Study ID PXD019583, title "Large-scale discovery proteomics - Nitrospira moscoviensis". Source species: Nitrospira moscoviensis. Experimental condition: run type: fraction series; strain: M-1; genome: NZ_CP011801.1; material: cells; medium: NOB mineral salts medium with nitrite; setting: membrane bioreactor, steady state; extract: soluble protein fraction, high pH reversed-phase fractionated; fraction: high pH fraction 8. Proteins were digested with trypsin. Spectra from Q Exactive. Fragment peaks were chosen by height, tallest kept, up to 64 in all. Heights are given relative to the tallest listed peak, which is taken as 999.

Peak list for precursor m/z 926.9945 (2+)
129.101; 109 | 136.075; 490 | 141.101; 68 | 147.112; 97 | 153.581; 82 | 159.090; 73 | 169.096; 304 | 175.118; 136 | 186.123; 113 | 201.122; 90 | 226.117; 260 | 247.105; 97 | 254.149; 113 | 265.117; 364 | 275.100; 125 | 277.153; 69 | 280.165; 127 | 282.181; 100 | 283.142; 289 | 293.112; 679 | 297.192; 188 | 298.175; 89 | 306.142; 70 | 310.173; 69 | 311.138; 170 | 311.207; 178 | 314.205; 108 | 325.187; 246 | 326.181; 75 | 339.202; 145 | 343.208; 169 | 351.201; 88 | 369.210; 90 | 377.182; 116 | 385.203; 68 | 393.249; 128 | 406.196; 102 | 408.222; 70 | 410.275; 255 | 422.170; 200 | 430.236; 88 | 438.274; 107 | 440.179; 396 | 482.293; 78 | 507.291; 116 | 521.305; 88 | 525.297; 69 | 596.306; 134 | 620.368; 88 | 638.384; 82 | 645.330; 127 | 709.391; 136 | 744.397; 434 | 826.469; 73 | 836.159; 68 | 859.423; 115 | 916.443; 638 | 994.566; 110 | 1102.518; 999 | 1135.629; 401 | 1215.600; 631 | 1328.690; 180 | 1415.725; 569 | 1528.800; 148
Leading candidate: VGPALSLLWGDVTNSPAR - 0.99
Modified residues: none
Formula: C83H133N23O25
Monoisotopic mass: 1851.9843 Da
Mass error: -5.3 ppm
Explained intensity: 58%
Bonds covered: 13 of 17
Neutral mass: 1851.974 Da
Annotation:
129.101; 109 "a2" | 136.075; 490 "?" | 141.101; 68 "internal-PA-CO" | 147.112; 97 "?" | 153.581; 82 "?" | 159.090; 73 "immonium W" | 169.096; 304 "internal-PA" | 175.118; 136 "y1" | 186.123; 113 "?" | 201.122; 90 "internal-LS" | 226.117; 260 "internal-GPA" | 247.105; 97 "?" | 254.149; 113 "b3" | 265.117; 364 "?" | 275.100; 125 "?" | 277.153; 69 "?" | 280.165; 127 "?" | 282.181; 100 "internal-PAL" | 283.142; 289 "?" | 293.112; 679 "?" | 297.192; 188 "a4" | 298.175; 89 "?" | 306.142; 70 "?" | 310.173; 69 "?" | 311.138; 170 "?" | 311.207; 178 "?" | 314.205; 108 "internal-LSL" | 325.187; 246 "b4" | 326.181; 75 "y3-NH3" | 339.202; 145 "internal-GPAL" | 343.208; 169 "y3" | 351.201; 88 "?" | 369.210; 90 "internal-PALS" | 377.182; 116 "?" | 385.203; 68 "?" | 393.249; 128 "?" | 406.196; 102 "?" | 408.222; 70 "?" | 410.275; 255 "a5" | 422.170; 200 "?" | 430.236; 88 "y4" | 438.274; 107 "b5" | 440.179; 396 "?" | 482.293; 78 "internal-PALSL" | 507.291; 116 "b6-H2O" | 521.305; 88 "?" | 525.297; 69 "b6" | 596.306; 134 "?" | 620.368; 88 "b7-H2O" | 638.384; 82 "b7" | 645.330; 127 "y6" | 709.391; 136 "?" | 744.397; 434 "y7" | 826.469; 73 "?" | 836.159; 68 "?" | 859.423; 115 "y8" | 916.443; 638 "y9" | 994.566; 110 "b10" | 1102.518; 999 "y10" | 1135.629; 401 "?" | 1215.600; 631 "y11" | 1328.690; 180 "y12" | 1415.725; 569 "y13" | 1528.800; 148 "y14"